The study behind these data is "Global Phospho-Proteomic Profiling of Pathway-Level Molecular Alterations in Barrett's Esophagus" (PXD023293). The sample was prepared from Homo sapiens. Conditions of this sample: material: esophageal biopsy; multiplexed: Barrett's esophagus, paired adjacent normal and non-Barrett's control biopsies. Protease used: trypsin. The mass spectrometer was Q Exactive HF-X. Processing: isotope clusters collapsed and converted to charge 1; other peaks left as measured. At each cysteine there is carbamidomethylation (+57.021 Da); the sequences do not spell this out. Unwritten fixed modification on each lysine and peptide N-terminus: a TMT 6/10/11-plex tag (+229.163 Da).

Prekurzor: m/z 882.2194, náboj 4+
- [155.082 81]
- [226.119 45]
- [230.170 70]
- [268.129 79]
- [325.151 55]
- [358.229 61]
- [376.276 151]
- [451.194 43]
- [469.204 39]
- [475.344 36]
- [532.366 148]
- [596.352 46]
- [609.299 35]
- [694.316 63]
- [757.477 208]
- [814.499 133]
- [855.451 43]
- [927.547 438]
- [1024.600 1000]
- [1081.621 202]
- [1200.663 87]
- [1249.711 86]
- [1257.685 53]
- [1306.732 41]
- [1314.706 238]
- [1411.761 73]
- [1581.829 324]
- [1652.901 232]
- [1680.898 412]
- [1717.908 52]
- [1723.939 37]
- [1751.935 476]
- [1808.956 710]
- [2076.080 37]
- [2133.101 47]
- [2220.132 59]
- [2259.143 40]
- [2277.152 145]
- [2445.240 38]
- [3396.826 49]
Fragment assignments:
376.28 → y1 +K
475.34 → y2 +V
532.37 → y3 +G
757.48 → y5 +PQ
814.50 → y6 +G
927.55 → y7 +P(+15.99)
1024.60 → y8 +P
1081.62 → y9 +G
1249.71 → y11 +PA
1306.73 → y12 +G
1717.91 → y17
358.23 → b2 +GA
1200.66 → b8
1257.69 → b9 +G
1314.71 → b10 +G
1411.76 → b11 +P
1581.83 → b13 +P(+15.99)G
1680.90 → b14 +V
1751.94 → b15 +A
1808.96 → b16 +G
2076.08 → b19 +PP(+15.99)G
2133.10 → b20 +G
2220.13 → b21 +S
2277.15 → b22 +G
2445.24 → b24 +PA
2259.14 → b22-H2O
1652.90 → a14
1723.94 → a15
155.08 → internal GP
226.12 → internal PQ
268.13 → internal GPP(+15.99)
325.15 → internal GGPP(+15.99)
469.20 → internal PP(+15.99)GGSG
230.17 → cleaved tag
Ranking:
* GAP(+15.99)GEKGEGGPP(+15.99)GVAGPP(+15.99)GGSGPAGPP(+15.99)GPQGVK (confidence 65%)
Measured neutral mass: 3524.848 Da